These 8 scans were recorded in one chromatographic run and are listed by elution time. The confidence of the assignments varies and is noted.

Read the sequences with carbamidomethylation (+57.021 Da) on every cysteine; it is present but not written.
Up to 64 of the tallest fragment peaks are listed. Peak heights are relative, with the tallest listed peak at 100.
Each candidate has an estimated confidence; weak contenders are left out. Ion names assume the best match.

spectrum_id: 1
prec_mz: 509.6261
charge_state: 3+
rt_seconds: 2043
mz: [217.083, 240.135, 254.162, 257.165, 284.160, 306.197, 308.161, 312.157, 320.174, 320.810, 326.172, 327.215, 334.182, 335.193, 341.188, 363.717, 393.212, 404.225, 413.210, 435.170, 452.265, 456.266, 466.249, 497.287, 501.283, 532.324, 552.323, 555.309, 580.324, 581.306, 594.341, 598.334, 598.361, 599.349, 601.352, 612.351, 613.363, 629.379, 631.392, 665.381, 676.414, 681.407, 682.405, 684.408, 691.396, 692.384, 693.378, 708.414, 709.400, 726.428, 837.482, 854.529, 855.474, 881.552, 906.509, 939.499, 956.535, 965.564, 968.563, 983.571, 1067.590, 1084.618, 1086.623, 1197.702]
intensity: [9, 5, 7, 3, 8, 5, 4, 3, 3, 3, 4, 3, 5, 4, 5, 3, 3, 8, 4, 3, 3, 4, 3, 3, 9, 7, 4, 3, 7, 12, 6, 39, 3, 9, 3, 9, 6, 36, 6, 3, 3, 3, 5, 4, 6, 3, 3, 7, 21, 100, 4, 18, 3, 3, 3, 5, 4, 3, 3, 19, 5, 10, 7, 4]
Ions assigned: y4 532.324 | y5 629.379 | y6 726.428 | y6 2+ 363.717 | y7 854.529 | y8 983.571 | y9 1084.618 | y10 1197.702 | y10 2+ 599.349 | y2-H2O 257.165 | y5-NH3 612.351 | y6-H2O 708.414 | y6-NH3 709.400 | y8-H2O 965.564 | y9-NH3 1067.590 | b3-H2O 312.157 | SE internal 217.083 | PR internal 254.162 | PPRT internal 452.265 | PPRTQ internal 580.324
Peptide: LSEITEKPPRTQK (confident, 99%)
Calculated mass: 1525.8464 Da
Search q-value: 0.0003
Source protein: NAD-dependent protein deacetylase sirtuin-1 (SIRT1, Q96EB6)
Observed mass: 1525.856 Da

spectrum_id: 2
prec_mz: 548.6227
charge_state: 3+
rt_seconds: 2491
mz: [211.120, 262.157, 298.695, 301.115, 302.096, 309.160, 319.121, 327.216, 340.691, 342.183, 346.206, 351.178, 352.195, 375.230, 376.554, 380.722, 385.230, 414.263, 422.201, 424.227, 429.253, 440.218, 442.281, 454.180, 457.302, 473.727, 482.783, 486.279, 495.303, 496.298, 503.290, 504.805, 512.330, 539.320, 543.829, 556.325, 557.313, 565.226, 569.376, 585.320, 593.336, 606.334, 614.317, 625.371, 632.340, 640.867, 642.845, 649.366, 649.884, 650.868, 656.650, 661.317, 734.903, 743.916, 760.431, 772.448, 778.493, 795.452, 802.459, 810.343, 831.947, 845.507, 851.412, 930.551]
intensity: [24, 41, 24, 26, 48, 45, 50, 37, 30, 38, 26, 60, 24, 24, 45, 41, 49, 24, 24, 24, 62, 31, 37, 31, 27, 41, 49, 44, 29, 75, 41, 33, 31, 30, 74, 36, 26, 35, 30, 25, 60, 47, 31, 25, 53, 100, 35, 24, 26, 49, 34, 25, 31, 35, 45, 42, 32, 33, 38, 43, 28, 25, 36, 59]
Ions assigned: y3 375.230 | y4 503.290 | y5 632.340 | y6 760.431 | y6 2+ 380.722 | y8 930.551 | y9 2+ 543.829 | y11 2+ 649.366 | y5-H2O 614.317 | y11-NH3 2+ 640.867 | a2 319.121 | RVA internal 327.216
Peptide: CWPNRVAKEQISR (confident, 99%)
Calculated mass: 1642.8362 Da
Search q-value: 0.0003
Source protein: NAD-dependent protein deacetylase sirtuin-1 (SIRT1, Q96EB6)
Observed mass: 1642.846 Da

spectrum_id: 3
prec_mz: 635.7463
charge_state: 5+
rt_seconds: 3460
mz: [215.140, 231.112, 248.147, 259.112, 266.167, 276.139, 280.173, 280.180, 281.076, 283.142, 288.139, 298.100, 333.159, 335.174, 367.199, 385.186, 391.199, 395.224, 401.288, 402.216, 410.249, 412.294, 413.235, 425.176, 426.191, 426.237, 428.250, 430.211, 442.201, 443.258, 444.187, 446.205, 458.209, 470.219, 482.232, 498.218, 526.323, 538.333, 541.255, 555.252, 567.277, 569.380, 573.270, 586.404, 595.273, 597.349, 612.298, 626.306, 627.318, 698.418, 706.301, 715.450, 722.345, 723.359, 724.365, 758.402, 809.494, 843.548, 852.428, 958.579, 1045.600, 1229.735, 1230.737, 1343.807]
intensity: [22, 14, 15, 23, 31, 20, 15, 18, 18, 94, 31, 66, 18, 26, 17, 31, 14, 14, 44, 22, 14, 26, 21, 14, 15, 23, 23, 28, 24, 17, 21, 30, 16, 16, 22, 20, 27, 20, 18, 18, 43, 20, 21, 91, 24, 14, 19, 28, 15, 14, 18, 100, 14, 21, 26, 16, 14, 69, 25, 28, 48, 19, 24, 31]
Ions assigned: y3 401.288 | y5 586.404 | y6 715.450 | y7 843.548 | y8 958.579 | y9 1045.600 | y11 1229.735 | y14 2+ 809.494 | y5-NH3 569.380 | y6-NH3 698.418 | a2 215.140 | PGQ internal 283.142 | GQF internal 333.159 | GKLL internal 412.294 | HKF internal 413.235 | CHK internal 426.191 | QPSL internal 426.237 | EGKL internal 428.250 | PGQF internal 430.211 | YPGQ internal 446.205 | PSLC internal 458.209 | SLCH internal 498.218 | PSLCH internal 595.273 | y11 iso1 1230.737
Peptide: EIYPGQFQPSLCHKFIALSDKEGKLLR (probable, 90%)
Calculated mass: 3173.6696 Da
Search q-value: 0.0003
Source protein: NAD-dependent protein deacetylase sirtuin-1 (SIRT1, Q96EB6)
Observed mass: 3173.695 Da

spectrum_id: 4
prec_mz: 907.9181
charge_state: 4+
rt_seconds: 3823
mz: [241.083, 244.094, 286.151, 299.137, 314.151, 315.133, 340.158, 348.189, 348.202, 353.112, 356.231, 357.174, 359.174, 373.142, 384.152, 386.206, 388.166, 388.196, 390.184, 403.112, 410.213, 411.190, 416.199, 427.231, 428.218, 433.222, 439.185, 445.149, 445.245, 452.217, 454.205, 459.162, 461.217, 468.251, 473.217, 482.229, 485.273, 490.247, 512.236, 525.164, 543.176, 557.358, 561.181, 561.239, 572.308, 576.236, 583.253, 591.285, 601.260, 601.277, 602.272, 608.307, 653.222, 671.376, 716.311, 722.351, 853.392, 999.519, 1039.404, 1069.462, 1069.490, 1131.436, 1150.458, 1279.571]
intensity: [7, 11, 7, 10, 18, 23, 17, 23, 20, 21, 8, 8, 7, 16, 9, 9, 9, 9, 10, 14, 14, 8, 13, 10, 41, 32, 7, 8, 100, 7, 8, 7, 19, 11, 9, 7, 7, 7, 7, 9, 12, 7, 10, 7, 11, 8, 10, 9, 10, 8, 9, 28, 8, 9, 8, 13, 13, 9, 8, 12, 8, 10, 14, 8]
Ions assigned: y3 348.189 | y4 445.245 | y5 608.307 | y6 722.351 | y7 853.392 | y9 1069.462 | b5 314.151 | b6 461.217 | y4-H2O 427.231 | y4-NH3 428.218 | y5-NH3 591.285 | y11-H2O 1279.571 | b8-H2O 601.277 | b9-H2O 716.311 | b13-H2O 1131.436 | a5 286.151 | a6 433.222 | PSN internal 299.137 | NEA internal 315.133 | VKQ internal 356.231 | KQE internal 386.206 | DGDD internal 403.112 | VKQE internal 485.273
Peptide: AGGAGFGTDGDDQEAINEAISVKQEVTDMNYPSNK (possible, 60%)
Observed mass: 3627.643 Da

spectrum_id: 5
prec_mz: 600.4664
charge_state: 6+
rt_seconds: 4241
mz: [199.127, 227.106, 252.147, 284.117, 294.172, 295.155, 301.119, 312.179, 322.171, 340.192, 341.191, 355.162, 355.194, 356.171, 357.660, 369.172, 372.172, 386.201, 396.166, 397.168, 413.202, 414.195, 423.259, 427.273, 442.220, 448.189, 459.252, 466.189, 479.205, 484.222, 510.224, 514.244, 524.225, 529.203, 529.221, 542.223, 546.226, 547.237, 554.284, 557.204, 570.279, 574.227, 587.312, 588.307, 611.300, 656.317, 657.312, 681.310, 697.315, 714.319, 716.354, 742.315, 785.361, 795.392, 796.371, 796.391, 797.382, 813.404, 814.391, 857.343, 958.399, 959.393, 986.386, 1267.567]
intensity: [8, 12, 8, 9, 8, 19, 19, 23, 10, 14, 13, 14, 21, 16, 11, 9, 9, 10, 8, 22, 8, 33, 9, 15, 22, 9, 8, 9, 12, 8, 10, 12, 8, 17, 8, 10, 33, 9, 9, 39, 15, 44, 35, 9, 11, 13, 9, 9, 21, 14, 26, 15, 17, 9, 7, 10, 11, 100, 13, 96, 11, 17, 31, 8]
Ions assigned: y2 312.179 | y3 459.252 | y4 587.312 | y5 716.354 | y6 813.404 | b3 414.195 | b4 574.227 | b6 742.315 | b7 857.343 | b8 986.386 | b9 2+ 542.223 | b11 1267.567 | y2-NH3 295.155 | y3-NH3 442.220 | y4-NH3 570.279 | y6-H2O 795.392 | y6-NH3 796.371 | b3-NH3 397.168 | b4-NH3 557.204 | a3 386.201 | a6 714.319 | a8 958.399 | EP internal 227.106 | GEN internal 301.119 | EPL internal 340.192 | PEQ internal 355.162 | FGEN internal 448.189 | PADEP internal 510.224 | PRCPAD internal 697.315
Peptide: CPRCPADEPLAIMKPEIVFFGENLPEQFHR (probable, 90%)
Calculated mass: 3596.7367 Da
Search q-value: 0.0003
Source protein: NAD-dependent protein deacetylase sirtuin-1 (SIRT1, Q96EB6)
Observed mass: 3596.755 Da

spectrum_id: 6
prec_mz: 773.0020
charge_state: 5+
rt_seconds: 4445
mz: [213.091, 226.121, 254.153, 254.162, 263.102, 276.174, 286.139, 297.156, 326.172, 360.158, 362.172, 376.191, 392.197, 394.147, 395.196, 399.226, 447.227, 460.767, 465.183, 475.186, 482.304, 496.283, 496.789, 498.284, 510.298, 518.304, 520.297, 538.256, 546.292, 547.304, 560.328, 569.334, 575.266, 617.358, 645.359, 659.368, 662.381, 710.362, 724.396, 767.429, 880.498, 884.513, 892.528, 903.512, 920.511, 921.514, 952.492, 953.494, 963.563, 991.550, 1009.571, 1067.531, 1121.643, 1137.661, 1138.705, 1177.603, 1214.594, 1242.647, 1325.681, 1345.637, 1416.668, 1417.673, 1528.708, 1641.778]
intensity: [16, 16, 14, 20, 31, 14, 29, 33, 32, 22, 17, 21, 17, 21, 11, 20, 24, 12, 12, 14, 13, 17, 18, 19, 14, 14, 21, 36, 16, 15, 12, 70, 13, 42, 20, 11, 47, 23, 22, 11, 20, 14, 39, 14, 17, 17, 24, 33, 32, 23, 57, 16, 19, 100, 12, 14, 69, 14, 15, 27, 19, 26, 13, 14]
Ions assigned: y7 884.513 | y9 1137.661 | y9 2+ 569.334 | y15 3+ 659.368 | b4 399.226 | b5 546.292
Peptide: LAVDFPDLPDPQAMFDIEYFRKDPRPFFKFAK (possible, 60%)
Observed mass: 3859.974 Da

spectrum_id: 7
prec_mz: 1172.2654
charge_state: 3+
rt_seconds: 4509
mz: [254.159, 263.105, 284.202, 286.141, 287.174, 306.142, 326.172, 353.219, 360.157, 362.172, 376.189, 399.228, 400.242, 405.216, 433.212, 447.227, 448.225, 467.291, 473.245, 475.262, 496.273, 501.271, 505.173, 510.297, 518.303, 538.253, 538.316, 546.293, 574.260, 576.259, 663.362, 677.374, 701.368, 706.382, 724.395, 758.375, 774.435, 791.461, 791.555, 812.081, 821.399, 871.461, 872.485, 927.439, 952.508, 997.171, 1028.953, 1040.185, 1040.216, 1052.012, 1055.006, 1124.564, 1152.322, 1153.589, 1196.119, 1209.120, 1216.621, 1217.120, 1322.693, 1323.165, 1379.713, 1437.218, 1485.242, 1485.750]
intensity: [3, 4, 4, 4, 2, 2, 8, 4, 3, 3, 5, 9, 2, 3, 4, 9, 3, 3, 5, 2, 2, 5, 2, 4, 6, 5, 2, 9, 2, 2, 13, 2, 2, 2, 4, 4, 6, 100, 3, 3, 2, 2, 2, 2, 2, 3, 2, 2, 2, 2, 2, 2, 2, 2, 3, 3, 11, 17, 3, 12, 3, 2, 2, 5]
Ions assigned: y6 791.461 | y19 2+ 1216.621 | y24 2+ 1485.242 | b4 399.228 | b5 546.293 | b7 758.375 | b8 871.461 | y5-NH3 677.374 | y6-NH3 774.435 | a5 518.303 | DF internal 263.105 | AVD internal 286.141 | PDL internal 326.172 | DFP internal 360.157 | VDF internal 362.172 | FDI internal 376.189 | AVDF internal 433.212 | FPDL internal 473.245 | PDLPD internal 538.253 | y19 2+ iso1 1217.120 | y24 2+ iso1 1485.750
Peptide: LAVDFPDLPDPQAMFDIEYFRKDPRPFFK (probable, 90%)
Calculated mass: 3513.7431 Da
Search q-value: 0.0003
Source protein: NAD-dependent protein deacetylase sirtuin-1 (SIRT1, Q96EB6)
Observed mass: 3513.774 Da

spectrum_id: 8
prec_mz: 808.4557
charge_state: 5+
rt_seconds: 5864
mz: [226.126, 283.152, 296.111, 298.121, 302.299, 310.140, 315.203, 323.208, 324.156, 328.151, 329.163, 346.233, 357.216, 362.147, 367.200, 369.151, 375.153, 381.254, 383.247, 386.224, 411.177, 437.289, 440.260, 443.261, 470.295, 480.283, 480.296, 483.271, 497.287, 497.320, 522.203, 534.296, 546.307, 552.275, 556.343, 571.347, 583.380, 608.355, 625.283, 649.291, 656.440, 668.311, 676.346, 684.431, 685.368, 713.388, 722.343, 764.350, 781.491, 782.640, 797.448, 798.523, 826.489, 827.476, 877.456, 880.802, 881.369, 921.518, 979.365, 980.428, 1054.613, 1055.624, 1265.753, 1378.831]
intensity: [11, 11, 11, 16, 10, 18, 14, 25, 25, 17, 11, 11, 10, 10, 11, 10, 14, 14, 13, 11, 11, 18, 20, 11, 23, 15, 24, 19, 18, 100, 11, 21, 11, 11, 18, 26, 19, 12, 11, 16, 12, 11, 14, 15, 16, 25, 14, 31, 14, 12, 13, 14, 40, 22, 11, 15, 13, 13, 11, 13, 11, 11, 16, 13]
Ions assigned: y4 497.320 | y6 713.388 | y7 826.489 | y11 1265.753 | y12 1378.831 | b5 571.347 | b6 684.431 | y3-NH3 383.247 | y4-NH3 480.296 | y5-H2O 608.355 | PET-H2O internal 310.140 | PPK internal 323.208 | PPE internal 324.156 | PET internal 328.151 | LKD internal 357.216 | ILKD internal 470.295 | PPPEL internal 534.296
Peptide: TILKDLLPETIPPPELDDMTLWQIVINILSEPPKR (possible, 60%)
Observed mass: 4037.242 Da

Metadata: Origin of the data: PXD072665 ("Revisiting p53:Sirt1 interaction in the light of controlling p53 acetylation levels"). This one is from Homo sapiens. Sample conditions: material: recombinant Sirt1; treatment: DSBU cross-linking; extract: AspN and trypsin digest. Proteolysis: trypsin.